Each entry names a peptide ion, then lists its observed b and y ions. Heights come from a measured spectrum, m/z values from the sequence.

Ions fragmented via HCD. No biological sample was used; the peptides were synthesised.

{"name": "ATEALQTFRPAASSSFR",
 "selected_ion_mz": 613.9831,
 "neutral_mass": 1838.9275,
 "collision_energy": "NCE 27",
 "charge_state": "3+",
 "peaks": {"173.092": [270, "b_2"], "175.119": [20, "y_1"], "302.135": [160, "b_3"], "373.172": [170, "b_4"], "411.709": [30, "y_8++"], "486.256": [60, "b_5"], "489.759": [110, "y_9++"], "509.769": [20, "b_9++"], "563.294": [210, "y_10++"], "583.283": [30, "y_5"], "613.817": [659, "y_11++"], "614.314": [609, "b_6"], "654.321": [30, "y_6"], "677.847": [999, "y_12++"], "734.389": [759, "y_13++"], "769.907": [889, "y_14++"], "822.410": [180, "y_8"], "834.429": [989, "y_15++"], "884.952": [50, "y_16++"]}}

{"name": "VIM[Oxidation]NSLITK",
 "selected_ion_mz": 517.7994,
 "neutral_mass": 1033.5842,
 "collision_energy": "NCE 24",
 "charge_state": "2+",
 "peaks": {"147.113": [40, "y_1"], "213.160": [290, "b_2"], "248.160": [100, "y_2"], "360.195": [100, "b_3"], "361.245": [40, "y_3"], "411.723": [140, "y_7++"], "468.265": [380, "y_8++"], "474.329": [20, "y_4"], "561.270": [10, "b_5"], "561.361": [30, "y_5"], "674.354": [30, "b_6"], "675.404": [230, "y_6"], "787.438": [30, "b_7"], "822.439": [999, "y_7"], "888.486": [10, "b_8"], "935.523": [70, "y_8"]}}

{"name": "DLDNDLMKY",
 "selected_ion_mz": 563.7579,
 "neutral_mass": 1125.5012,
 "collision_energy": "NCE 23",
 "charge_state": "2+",
 "peaks": {"182.081": [300, "y_1"], "229.118": [350, "b_2"], "310.176": [370, "y_2"], "344.145": [80, "b_3"], "441.217": [140, "y_3"], "449.702": [20, "y_7++"], "458.188": [50, "b_4"], "473.221": [40, "b_8++"], "506.244": [40, "y_8++"], "554.301": [70, "y_4"], "573.215": [70, "b_5"], "669.328": [70, "y_5"], "686.299": [120, "b_6"], "783.371": [190, "y_6"], "817.340": [200, "b_7"], "898.398": [999, "y_7"], "945.435": [80, "b_8"]}}

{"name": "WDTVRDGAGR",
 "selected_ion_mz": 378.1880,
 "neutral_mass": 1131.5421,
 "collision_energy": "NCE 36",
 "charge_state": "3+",
 "peaks": {"175.119": [470, "y_1"], "232.140": [160, "y_2"], "303.178": [80, "y_3"], "316.167": [160, "y_6++"], "360.199": [999, "y_4"], "365.701": [300, "y_7++"], "416.225": [909, "y_8++"], "473.739": [709, "y_9++"], "475.226": [709, "y_5"], "773.358": [20, "b_6"]}}

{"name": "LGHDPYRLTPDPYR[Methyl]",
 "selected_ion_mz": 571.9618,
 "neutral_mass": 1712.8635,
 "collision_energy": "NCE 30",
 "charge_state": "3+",
 "peaks": {"171.113": [20, "b_2"], "189.135": [80, "y_1"], "308.172": [140, "b_3"], "331.169": [40, "y_5++"], "420.212": [40, "b_7++"], "423.199": [200, "b_4"], "449.251": [699, "y_3"], "476.754": [30, "b_8++"], "527.277": [130, "b_9++"], "564.278": [20, "y_4"], "597.817": [10, "y_9++"], "633.317": [100, "b_11++"], "646.343": [999, "y_10++"], "661.330": [150, "y_5"], "703.857": [420, "y_11++"], "762.378": [10, "y_6"], "772.386": [60, "y_12++"], "800.897": [140, "y_13++"], "875.462": [20, "y_7"]}}

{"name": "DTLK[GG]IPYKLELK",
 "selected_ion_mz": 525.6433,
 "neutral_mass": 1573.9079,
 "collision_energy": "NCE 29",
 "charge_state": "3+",
 "peaks": {"147.113": [110, "y_1"], "217.082": [310, "b_2"], "260.197": [220, "y_2"], "330.166": [20, "b_3"], "397.245": [20, "y_6++"], "445.771": [340, "y_7++"], "502.324": [280, "y_4"], "572.304": [60, "b_4"], "623.382": [749, "y_9++"], "630.419": [80, "y_5"], "679.924": [999, "y_10++"], "685.388": [30, "b_5"], "730.448": [30, "y_11++"], "793.482": [60, "y_6"], "890.535": [859, "y_7"], "1003.619": [190, "y_8"]}}

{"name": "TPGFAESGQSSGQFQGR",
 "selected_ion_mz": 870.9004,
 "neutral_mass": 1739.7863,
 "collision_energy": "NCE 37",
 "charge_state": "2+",
 "peaks": {"175.119": [190, "y_1"], "199.108": [340, "b_2"], "232.140": [180, "y_2"], "256.129": [490, "b_3"], "360.199": [130, "y_3"], "403.198": [80, "b_4"], "474.235": [80, "b_5"], "507.267": [200, "y_4"], "603.277": [40, "b_6"], "635.326": [60, "y_5"], "692.347": [260, "y_6"], "779.379": [270, "y_7"], "820.377": [30, "y_16++"], "866.411": [539, "y_8"], "994.470": [160, "y_9"], "1051.492": [619, "y_10"], "1138.524": [999, "y_11"], "1267.566": [639, "y_12"], "1338.603": [639, "y_13"], "1485.672": [170, "y_14"], "1542.693": [380, "y_15"]}}